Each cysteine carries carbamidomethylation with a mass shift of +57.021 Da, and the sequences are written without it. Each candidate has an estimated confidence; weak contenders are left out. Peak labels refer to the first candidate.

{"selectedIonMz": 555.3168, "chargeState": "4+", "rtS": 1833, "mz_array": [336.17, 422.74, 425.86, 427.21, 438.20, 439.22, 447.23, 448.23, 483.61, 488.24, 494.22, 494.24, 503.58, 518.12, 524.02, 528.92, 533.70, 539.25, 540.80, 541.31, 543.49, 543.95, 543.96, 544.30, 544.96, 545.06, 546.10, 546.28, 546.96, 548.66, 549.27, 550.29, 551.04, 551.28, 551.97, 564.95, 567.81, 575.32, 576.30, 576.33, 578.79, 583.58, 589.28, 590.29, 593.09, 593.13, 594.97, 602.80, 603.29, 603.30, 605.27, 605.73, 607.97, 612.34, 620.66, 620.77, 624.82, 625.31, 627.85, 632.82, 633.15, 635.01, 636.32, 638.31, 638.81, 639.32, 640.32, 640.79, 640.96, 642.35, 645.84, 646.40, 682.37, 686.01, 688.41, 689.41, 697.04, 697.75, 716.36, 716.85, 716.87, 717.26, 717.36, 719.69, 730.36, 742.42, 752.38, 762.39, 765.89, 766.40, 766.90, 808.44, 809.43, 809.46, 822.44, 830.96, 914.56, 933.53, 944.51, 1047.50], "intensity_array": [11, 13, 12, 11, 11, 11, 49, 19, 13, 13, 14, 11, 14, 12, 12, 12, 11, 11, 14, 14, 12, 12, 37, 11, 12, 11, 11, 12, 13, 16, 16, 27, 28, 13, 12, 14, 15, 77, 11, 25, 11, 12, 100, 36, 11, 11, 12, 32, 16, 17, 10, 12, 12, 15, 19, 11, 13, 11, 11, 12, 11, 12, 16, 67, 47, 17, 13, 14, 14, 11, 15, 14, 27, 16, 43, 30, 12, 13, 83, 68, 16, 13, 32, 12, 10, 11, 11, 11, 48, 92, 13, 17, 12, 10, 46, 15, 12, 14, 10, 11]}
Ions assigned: 447.23 (y4) | 575.32 (y5) | 688.41 (y6) | 607.97 (y12^2) | 589.28 (b5) | 602.80 (b10^2) | 638.31 (b11^2) | 716.36 (b13^2) | 766.40 (b14^2) | 822.44 (b15^2) | 448.23 (y4 isotope) | 576.30 (y5 isotope) | 590.29 (b5 isotope)
Putative peptide: FAVRDMRQTVAVGVIKSVNK (firm, 99%)
Calculated monoisotopic mass: 2217.2416 Da
Precursor mass error: -1.6 ppm
Backbone bonds with an ion: 8 of 19
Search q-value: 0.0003
Neutral mass: 2217.238 Da

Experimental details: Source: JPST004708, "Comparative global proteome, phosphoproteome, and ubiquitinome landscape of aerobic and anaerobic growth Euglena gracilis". The analysed material came from Euglena gracilis. Experimental condition: strain: NIES-48; material: cells; treatment: anaerobic (sealed, dark, no shaking, 2 days); medium: nitrogen-free modified Cramer-Myers medium pH 3.5; extract: K-epsilon-GG ubiquitin remnant peptide enrichment; method: timsTOF HT, 60 min gradient, DDA. Digestion of the proteins employed trypsin. Expect fragment mass errors of up to 0.5 m/z.